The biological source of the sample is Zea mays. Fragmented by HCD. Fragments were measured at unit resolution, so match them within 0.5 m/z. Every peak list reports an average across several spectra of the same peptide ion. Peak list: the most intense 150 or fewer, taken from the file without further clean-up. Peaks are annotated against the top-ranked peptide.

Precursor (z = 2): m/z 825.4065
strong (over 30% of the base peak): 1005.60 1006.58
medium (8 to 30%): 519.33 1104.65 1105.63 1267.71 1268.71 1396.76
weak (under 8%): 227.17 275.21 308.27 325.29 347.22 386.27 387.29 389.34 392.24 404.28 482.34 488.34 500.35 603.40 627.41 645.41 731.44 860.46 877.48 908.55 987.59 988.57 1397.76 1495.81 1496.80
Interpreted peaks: y2 +QK = 275.21, y3 +E = 404.28, y4 +D = 519.33, y7 +ELF = 908.55, y8 +P = 1005.60, y9 +V = 1104.65, y10 +Y = 1267.71, y11 +E = 1396.76, y12 +V = 1495.81, b6 = 645.41, y3-H2O = 386.27, y8-H2O = 987.59, b6-H2O = 627.41, y8 isotope = 1006.58, y9 isotope = 1105.63, y10 isotope = 1268.71, y11 isotope = 1397.76, y12 isotope = 1496.80
Interpretation: GPVEYVPELFDEQK (almost certain)
Modified residues: none
Chemical formula: C76H112N16O25
Stretches of unproven order: G1-P2, E8-F10, Q13-K14